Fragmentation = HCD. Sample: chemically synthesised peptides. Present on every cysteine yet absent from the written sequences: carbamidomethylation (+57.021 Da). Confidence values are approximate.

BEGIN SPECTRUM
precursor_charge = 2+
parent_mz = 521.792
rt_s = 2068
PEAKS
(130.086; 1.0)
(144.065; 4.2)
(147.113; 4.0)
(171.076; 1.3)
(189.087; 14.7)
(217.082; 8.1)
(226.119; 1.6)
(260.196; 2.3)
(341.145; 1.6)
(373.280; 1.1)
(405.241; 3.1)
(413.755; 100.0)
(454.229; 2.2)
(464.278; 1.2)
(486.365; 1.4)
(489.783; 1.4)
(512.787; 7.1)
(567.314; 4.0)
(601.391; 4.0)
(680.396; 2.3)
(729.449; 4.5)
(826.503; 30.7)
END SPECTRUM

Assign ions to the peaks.
y1-NH3 130.086
y1 147.113
a2 189.087
b2 217.082
internal PQ 226.119
y2 260.196
internal PQD 341.145
y3 373.280
y7-NH3++ 405.241
y7++ 413.755
internal PQDI 454.229
y8++ 464.278
y4 486.365
parent-H2O++ 512.787
internal PQDII 567.314
y5 601.391
internal PQDIII 680.396
y6 729.449
y7 826.503

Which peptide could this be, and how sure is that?
DTPQDIIIK (confidence 0.99)

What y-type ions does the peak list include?
y1, y2, y3, y4, y5, y6, y7 and y8.

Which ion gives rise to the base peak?
The peak at m/z 413.755 is assigned to y7++, which represents the last 7 residues (PQDIIIK), charge 2+.